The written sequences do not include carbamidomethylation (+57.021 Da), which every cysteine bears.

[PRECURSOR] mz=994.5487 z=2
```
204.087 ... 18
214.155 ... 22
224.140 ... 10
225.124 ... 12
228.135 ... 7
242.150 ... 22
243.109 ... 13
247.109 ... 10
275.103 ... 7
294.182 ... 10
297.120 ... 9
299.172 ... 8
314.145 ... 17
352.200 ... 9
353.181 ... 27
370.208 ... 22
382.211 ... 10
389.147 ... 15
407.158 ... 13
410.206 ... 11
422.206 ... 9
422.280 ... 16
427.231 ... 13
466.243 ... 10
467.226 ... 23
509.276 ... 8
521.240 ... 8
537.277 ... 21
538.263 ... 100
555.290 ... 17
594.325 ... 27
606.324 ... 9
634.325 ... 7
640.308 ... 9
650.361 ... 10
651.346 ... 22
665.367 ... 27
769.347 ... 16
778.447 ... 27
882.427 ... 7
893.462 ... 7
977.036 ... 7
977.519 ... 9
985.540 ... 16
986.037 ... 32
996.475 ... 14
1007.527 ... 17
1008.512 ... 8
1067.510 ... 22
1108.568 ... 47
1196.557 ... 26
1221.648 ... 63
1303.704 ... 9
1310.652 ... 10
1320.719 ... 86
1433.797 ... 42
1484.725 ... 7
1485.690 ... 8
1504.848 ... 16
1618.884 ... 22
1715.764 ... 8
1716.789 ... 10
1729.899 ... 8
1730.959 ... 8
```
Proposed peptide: QLQNAIVLTNDLAGDKFK, high, 99%
Mods: none | Precursor mass error: +4.5 ppm | Cleavages seen: 13 of 17 | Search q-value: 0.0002 | Protein's organism: Galleria mellonella | Precursor neutral mass: 1987.083 Da | Order not shown by the fragments: Q1-L2, N10-D11, G14-D15, F17-K18
Annotated peaks: y2 (294.182) | y3 (422.280) | y5 (594.325) | y6 (665.367) | y7 (778.447) | y9 (1007.527) | y10 (1108.568) | y11 (1221.648) | y12 (1320.719) | y13 (1433.797) | y14 (1504.848) | y15 (1618.884) | b2 (242.150) | b3 (370.208) | b5 (555.290) | y12-NH3 (1303.704) | y16-NH3 (1729.899) | b2-H2O (224.140) | b2-NH3 (225.124) | b3-H2O (352.200) | b3-NH3 (353.181) | b4-H2O (466.243) | b4-NH3 (467.226) | b5-H2O (537.277) | b5-NH3 (538.263) | b6-H2O (650.361) | b6-NH3 (651.346) | a2 (214.155) | prec-H2O++ (985.540) | prec-NH3++ (986.037) | int(QN) (243.109) | int(NAI) (299.172) | int(QNA) (314.145) | int(LQNA) (427.231)

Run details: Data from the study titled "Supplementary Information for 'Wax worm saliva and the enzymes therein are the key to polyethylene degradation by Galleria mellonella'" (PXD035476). The specimen is from Galleria mellonella. The study asks whether wax worm (Galleria mellonella larva) saliva and its enzymes oxidize and depolymerize polyethylene. Saliva proteins were profiled by shotgun proteomics, and fractions from size exclusion and ion exchange chromatography were analysed to narrow down candidate oxidases. Sample conditions: material: saliva; time: larva; medium: beeswax. Proteins were subjected to digestion with trypsin. The data come from Q Exactive HF.